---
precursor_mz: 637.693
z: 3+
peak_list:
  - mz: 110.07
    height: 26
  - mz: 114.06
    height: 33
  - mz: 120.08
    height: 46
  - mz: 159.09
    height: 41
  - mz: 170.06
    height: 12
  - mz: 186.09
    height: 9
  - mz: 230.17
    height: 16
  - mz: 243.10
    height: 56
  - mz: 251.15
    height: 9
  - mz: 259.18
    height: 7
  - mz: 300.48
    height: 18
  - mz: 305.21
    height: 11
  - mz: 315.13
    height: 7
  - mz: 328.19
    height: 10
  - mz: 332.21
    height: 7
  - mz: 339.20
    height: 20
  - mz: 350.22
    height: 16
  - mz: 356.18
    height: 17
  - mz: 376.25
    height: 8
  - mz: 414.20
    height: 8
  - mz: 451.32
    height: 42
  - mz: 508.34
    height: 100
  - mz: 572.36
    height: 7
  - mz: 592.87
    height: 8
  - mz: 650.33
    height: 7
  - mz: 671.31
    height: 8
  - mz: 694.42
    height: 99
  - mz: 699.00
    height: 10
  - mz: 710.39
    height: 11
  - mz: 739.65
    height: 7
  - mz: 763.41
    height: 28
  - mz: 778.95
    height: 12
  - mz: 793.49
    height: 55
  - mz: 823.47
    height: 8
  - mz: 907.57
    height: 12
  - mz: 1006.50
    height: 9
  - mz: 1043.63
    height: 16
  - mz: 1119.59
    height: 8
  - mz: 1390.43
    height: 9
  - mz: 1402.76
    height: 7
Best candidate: [Acetyl]-AELGQEVVHLVWGK[TMTpro]
Certainty: 0.99
Modified residues: acetylation on the N-terminus and a TMTpro tag on K14
Bond coverage: 8 of 13
Source protein: Ubiquitin carboxyl-terminal hydrolase MINDY (MINDY3, A0A9F2NQV6)
Residues: 2-15
Stretches of unproven order: G4-V8, H9-L10
Marked peaks: 451.32 y1; 508.34 y2; 694.42 y3; 793.49 y4; 1043.63 y6; 114.06 b1; 243.10 b2; 356.18 b3; 339.20 y3-NH3 2+; 328.19 a3; 186.09 internal-GQ; 251.15 internal-HL; 315.13 internal-GQE; 350.22 internal-VHL; 414.20 internal-GQEV; 110.07 imm(H); 159.09 imm(W); 305.21 intact tag

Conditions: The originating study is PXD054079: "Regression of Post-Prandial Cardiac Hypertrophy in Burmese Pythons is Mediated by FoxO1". The analysed material came from Python bivittatus. Sample details: material: heart ventricle tissue; mixed: pooled feeding timepoints (TMT multiplex). Proteolysis: trypsin. Recorded on Q Exactive HF-X. Fragment m/z values are singly charged equivalents where a charge could be assigned, and as recorded otherwise.